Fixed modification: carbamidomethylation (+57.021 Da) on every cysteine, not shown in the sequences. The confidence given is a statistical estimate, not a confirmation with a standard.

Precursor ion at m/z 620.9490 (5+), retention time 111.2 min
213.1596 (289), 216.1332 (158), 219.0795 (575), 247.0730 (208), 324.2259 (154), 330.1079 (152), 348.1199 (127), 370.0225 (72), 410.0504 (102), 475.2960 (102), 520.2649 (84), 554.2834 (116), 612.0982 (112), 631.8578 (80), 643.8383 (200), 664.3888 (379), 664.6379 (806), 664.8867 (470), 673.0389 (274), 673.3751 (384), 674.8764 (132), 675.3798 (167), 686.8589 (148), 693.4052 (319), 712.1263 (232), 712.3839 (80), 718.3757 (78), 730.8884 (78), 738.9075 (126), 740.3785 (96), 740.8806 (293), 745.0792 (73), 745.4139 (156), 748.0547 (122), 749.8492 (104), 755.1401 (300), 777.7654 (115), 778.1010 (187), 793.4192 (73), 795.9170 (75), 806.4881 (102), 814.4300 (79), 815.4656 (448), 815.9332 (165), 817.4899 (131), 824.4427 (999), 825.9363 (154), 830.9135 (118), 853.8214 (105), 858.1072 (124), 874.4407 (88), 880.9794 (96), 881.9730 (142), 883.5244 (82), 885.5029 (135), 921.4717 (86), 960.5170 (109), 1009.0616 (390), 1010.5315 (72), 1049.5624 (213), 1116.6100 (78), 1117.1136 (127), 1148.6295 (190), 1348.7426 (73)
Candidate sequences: {"DMTVPILVSKPPVFTGKDKTEPIKGFQK": 0.90}
Monoisotopic mass: 3099.7042 Da
Mass error: +1.4 ppm
Backbone bonds with an ion: 9 of 27
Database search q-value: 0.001
Precursor neutral mass: 3099.709 Da
Annotated peaks:
219.0795  a(2)+
815.4656  y(22)+++
1009.0616  y(18)++
673.3751  y(18)+++ isotope
673.0389  y(18)+++
247.0730  b(2)+
778.1010  y(21)+++ isotope
324.2259  int(PIL)
330.1079  b(3)-H2O+
885.5029  y(24)+++
817.4899  y(7)+
348.1199  b(3)+
1117.1136  y(20)++ isotope
777.7654  y(21)+++
960.5170  y(17)++
1116.6100  y(20)++
Likely also present: VIGNQSLVNELAFTARK (3+), giving b(2)+ 213.1596, y(4)+ 475.2960, y(7)+ 806.4881, y(9)+ 1049.5624, y(10)+ 1148.6295, y(12)+ 1348.7426

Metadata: Organisms in this study: Homo sapiens and Mus musculus. Proteins were subjected to digestion with trypsin. MS used: Q Exactive.